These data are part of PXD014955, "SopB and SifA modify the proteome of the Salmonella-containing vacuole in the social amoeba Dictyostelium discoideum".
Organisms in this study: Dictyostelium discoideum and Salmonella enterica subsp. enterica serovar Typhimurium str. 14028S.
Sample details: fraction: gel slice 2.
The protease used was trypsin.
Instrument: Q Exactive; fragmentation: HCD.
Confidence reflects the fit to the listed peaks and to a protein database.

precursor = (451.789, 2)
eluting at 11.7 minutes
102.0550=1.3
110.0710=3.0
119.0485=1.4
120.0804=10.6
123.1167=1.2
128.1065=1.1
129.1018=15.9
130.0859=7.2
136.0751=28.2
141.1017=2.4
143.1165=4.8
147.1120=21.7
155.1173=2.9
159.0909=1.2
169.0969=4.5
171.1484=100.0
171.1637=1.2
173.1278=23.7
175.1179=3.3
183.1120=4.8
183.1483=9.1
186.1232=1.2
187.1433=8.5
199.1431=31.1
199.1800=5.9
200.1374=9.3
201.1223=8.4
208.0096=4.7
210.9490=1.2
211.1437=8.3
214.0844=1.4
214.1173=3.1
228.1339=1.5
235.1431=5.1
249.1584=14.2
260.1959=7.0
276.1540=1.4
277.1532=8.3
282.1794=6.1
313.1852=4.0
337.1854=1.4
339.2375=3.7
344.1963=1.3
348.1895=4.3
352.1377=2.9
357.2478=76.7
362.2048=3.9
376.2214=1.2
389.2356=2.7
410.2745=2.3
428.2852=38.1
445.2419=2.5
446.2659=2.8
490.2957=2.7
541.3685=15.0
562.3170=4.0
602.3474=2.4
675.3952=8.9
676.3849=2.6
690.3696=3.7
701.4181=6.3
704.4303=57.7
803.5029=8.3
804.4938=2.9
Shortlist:
1) VVYIAPLK [very high]
PTMs: none | Calculated monoisotopic mass: 901.5637 Da | Matched intensity: 75% | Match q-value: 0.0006 | Taxon: Dictyostelium discoideum | Neutral mass: 901.563 Da | Order taken from the database: none
Fragment annotation:
  147.1120 y1+
  260.1959 y2+
  357.2478 y3+
  428.2852 y4+
  541.3685 y5+
  704.4303 y6+
  803.5029 y7+
  199.1431 b2+
  362.2048 b3+
  129.1018 y1-H2O+
  130.0859 y1-NH3+
  339.2375 y3-H2O+
  410.2745 y4-H2O+
  344.1963 b3-H2O+
  171.1484 a2+
  141.1017 internal AP-CO
  169.0969 internal AP
  183.1483 internal PL-CO
  211.1437 internal PL
  249.1584 internal YI-CO
  277.1532 internal YI
  282.1794 internal IAP
  348.1895 internal YIA
  376.2214 internal VYI
  445.2419 internal YIAP
  136.0751 imm Y